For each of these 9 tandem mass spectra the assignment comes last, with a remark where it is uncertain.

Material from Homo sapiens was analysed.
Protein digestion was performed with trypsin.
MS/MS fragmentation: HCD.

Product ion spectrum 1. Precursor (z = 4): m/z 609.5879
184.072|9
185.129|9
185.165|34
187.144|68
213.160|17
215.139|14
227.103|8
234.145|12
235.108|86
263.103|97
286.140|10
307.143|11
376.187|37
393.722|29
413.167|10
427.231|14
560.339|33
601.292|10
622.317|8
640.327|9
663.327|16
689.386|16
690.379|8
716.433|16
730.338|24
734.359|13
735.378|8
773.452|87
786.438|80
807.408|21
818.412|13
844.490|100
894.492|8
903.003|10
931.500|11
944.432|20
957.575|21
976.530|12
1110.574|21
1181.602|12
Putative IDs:
* VLGSGAFGTVYKGLWIPEGEKVK (prob. 60%)
Measured neutral mass: 2434.322 Da
Assigned peaks: 185.165: a2; 213.160: b2; 393.722: y7^2+; 413.167: PEGE internal; 560.339: y5; 640.327: PEGEKV internal; 689.386: y6; 786.438: y7

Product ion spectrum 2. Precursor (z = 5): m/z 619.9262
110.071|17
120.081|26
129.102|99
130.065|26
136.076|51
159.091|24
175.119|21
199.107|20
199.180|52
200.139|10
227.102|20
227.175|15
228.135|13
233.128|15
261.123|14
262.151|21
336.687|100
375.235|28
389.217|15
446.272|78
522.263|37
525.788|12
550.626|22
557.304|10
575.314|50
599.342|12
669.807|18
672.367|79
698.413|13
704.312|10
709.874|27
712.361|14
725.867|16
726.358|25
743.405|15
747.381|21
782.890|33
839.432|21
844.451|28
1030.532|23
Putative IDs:
* LIKEDVYLSHDHNIPYKWTAPEALSR (prob. 99%)
PTMs: none
Molecular formula: C142H215N37O41
Mass error: +2.3 ppm
Protein match: Protein-tyrosine kinase 6 (PTK6, Q13882)
Taxon: Homo sapiens
Measured neutral mass: 3094.595 Da
Assigned peaks: 110.071: immonium H; 136.076: immonium Y; 159.091: immonium W; 175.119: y1; 199.107: PE-CO internal; 199.180: a2; 200.139: NI-CO internal; 227.102: PE internal; 227.175: b2; 228.135: NI internal; 233.128: PY-CO internal; 261.123: PY internal; 262.151: y2; 336.687: y6^2+; 375.235: y3; 389.217: PYK internal; 446.272: y4; 522.263: b13^3+; 557.304: y5-H2O; 575.314: y5; 599.342: b5; 672.367: y6; 698.413: b6; 709.874: y12^2+; 725.867: b12^2+; 743.405: y7; 747.381: PYKWTA internal; 782.890: b13^2+; 839.432: b14^2+; 844.451: y8; 1030.532: y9

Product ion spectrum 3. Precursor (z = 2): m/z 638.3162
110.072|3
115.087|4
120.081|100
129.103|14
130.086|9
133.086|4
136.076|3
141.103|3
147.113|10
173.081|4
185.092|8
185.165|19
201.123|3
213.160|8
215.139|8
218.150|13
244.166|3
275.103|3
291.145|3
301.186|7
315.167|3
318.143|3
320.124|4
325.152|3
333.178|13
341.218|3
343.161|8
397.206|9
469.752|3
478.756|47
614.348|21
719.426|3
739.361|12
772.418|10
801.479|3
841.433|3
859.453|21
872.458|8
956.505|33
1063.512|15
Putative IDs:
* DGFPSGTPALN[Deamidated]AK (prob. 99%)
PTMs: deamidation on N11
Molecular formula: C56H86N14O20
Mass error: +2.8 ppm
Protein match: Serine/threonine-protein kinase PAK 2 (PAK2, Q13177)
Taxon: Homo sapiens
Measured neutral mass: 1274.618 Da
Assigned peaks: 120.081: immonium F; 129.103: y1-H2O; 130.086: y1-NH3; 147.113: y1; 185.092: PS internal; 201.123: y2-NH3; 218.150: y2; 315.167: y3-H2O; 320.124: b3; 333.178: y3; 343.161: PSGT internal; 397.206: PALN[Deamidated] internal; 469.752: y10-H2O^2+; 478.756: y10^2+; 614.348: y6; 772.418: y8; 841.433: y9-H2O; 859.453: y9; 956.505: y10

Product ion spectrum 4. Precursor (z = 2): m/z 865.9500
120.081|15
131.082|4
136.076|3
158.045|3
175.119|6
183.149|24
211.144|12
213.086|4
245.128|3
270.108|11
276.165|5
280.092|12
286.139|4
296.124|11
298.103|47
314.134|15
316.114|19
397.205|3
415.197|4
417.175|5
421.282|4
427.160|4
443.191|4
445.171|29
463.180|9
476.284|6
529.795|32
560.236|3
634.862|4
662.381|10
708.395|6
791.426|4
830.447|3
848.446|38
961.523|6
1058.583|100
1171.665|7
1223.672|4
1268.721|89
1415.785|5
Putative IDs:
* [Acetyl]-DGTFPLPIGESVTVTR (prob. 99%)
PTMs: acetylation on the N-terminus
Molecular formula: C77H123N19O26
Mass error: -1.9 ppm
Protein match: Intercellular adhesion molecule 1 (ICAM1, P05362)
Taxon: Homo sapiens
Measured neutral mass: 1729.885 Da
Assigned peaks: 120.081: immonium F; 158.045: b1; 175.119: y1; 183.149: PL-CO internal; 211.144: PL internal; 245.128: FP internal; 276.165: y2; 298.103: b3-H2O; 316.114: b3; 397.205: PIGE internal; 421.282: PLPI internal; 445.171: b4-H2O; 463.180: b4; 476.284: y4; 529.795: y10^2+; 560.236: b5; 634.862: y12^2+; 662.381: y6; 708.395: y13^2+; 791.426: y7; 848.446: y8; 961.523: y9; 1058.583: y10; 1171.665: y11; 1268.721: y12; 1415.785: y13

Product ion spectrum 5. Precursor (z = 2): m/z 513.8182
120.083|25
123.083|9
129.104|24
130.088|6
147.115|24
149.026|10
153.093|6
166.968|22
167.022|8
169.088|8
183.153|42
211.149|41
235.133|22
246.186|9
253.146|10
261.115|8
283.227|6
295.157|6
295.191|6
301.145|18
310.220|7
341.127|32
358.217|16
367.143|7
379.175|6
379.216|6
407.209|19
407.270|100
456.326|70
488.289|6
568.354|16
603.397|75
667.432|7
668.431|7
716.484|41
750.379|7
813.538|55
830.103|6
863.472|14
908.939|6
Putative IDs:
* [Carbamyl]-GLPLFPLVK (prob. 90%)
PTMs: carbamylation on the N-terminus
Molecular formula: C51H83N11O11
Mass error: -5.4 ppm
Protein match: Insulin-degrading enzyme (IDE, P14735)
Taxon: Homo sapiens
Measured neutral mass: 1025.622 Da
Assigned peaks: 120.083: immonium F; 129.104: y1-H2O; 130.088: y1-NH3; 147.115: y1; 183.153: LP-CO internal; 211.149: LP internal; 246.186: y2; 310.220: PLV internal; 358.217: PLF internal; 407.270: y7^2+; 456.326: y4; 603.397: y5; 667.432: PLFPLV internal; 716.484: y6; 813.538: y7

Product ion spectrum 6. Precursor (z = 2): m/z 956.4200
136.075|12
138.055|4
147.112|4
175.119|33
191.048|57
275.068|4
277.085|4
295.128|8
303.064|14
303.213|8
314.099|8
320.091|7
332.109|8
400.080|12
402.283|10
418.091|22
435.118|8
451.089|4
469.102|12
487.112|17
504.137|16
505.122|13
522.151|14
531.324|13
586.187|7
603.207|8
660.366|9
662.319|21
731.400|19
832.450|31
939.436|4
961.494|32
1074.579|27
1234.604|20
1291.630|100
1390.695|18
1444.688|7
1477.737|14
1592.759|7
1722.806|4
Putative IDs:
* [Carbamyl]-M[Oxidation]EDSVGC[Carbamidomethyl]LETAEEVKR (prob. 90%)
PTMs: carbamylation on the N-terminus, oxidation on M1 and carbamidomethylation on C7
Molecular formula: C75H126N22O32S2
Mass error: -5.0 ppm
Protein match: Myosin-9 (MYH9, P35579)
Taxon: Homo sapiens
Measured neutral mass: 1910.825 Da
Assigned peaks: 175.119: y1; 191.048: b1; 303.213: y2; 314.099: EDS-H2O internal; 320.091: b2; 332.109: EDS internal; 402.283: y3; 435.118: b3; 504.137: b4-H2O; 522.151: b4; 531.324: y4; 603.207: b5-H2O; 660.366: y5; 731.400: y6; 832.450: y7; 961.494: y8; 1074.579: y9; 1234.604: y10; 1291.630: y11; 1390.695: y12; 1477.737: y13; 1592.759: y14

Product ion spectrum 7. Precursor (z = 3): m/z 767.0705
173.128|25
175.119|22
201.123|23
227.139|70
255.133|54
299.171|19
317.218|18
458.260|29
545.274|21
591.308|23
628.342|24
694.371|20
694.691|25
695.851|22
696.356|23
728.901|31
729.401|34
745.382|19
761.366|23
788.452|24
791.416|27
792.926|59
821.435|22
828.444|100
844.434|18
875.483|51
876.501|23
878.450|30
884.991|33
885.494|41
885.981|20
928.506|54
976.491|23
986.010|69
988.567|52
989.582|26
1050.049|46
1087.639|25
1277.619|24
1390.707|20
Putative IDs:
* VTQDSLAQATQLAEERIGNVR (prob. 90%)
PTMs: none
Molecular formula: C95H163N31O35
Mass error: -1.4 ppm
Protein match: ATP-binding cassette sub-family B member 10, mitochondrial (ABCB10, Q9NRK6)
Taxon: Homo sapiens
Measured neutral mass: 2298.190 Da
Assigned peaks: 173.128: a2; 175.119: y1; 201.123: b2; 728.901: y13^2+; 729.401: y13^2+ isotope; 792.926: y14^2+; 828.444: y15^2+; 884.991: y16^2+; 885.494: y16^2+ isotope; 928.506: y17^2+; 986.010: y18^2+; 1050.049: y19^2+

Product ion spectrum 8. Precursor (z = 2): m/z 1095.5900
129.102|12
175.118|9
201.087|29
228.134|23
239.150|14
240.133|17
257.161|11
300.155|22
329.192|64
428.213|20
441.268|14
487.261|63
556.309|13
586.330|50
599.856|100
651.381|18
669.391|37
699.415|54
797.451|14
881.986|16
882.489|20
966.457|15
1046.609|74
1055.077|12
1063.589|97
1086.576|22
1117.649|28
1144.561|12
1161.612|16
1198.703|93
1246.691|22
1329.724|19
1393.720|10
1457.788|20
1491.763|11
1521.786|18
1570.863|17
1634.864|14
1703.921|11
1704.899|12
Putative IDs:
* AEVQKLQM[Oxidation]EAPHIIVGTPGR (prob. 99%)
PTMs: oxidation on M8
Molecular formula: C95H160N28O29S
Mass error: +1.3 ppm
Protein match: Eukaryotic initiation factor 4A-I (EIF4A1, P60842)
Taxon: Homo sapiens
Measured neutral mass: 2189.165 Da
Assigned peaks: 175.118: y1; 201.087: b2; 228.134: VQ internal; 257.161: QK internal; 300.155: b3; 329.192: y3; 428.213: b4; 487.261: y5; 556.309: b5; 586.330: y6; 651.381: b6-H2O; 669.391: b6; 699.415: y7; 797.451: b7; 881.986: y16^2+; 882.489: y16^2+ isotope; 1046.609: y10; 1063.589: p-CH4SO^2+; 1086.576: p-H2O^2+; 1117.649: y11; 1144.561: b10; 1246.691: y12; 1329.724: y13-CH4SO; 1393.720: y13; 1457.788: y14-CH4SO; 1491.763: b13; 1521.786: y14; 1570.863: y15-CH4SO; 1634.864: y15; 1703.921: b15

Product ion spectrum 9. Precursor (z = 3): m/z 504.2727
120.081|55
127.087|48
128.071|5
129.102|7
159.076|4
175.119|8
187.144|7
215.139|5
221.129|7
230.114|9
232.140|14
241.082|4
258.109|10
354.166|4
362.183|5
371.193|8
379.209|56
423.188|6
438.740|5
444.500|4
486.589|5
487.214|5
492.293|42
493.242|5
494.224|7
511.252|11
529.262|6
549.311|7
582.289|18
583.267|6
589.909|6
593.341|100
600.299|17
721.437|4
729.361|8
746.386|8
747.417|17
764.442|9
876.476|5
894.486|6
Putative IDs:
* QEISAAFK[Carbamyl]TLFGR (prob. 99%)
PTMs: carbamylation on K8
Molecular formula: C68H107N19O20
Mass error: +1.5 ppm
Protein match: Annexin A5 (ANXA5, P08758)
Taxon: Homo sapiens
Measured neutral mass: 1509.796 Da
Assigned peaks: 120.081: immonium F; 159.076: SA internal; 175.119: y1; 187.144: TL-CO internal; 215.139: TL internal; 230.114: a2; 232.140: y2; 241.082: b2-NH3; 258.109: b2; 354.166: b3-NH3; 362.183: y3-NH3; 371.193: b3; 379.209: y3; 492.293: y4; 511.252: b5-H2O; 529.262: b5; 582.289: b6-H2O; 583.267: b6-NH3; 593.341: y5; 600.299: b6; 729.361: b7-H2O; 747.417: y6-NH3; 764.442: y6; 894.486: y7-NH3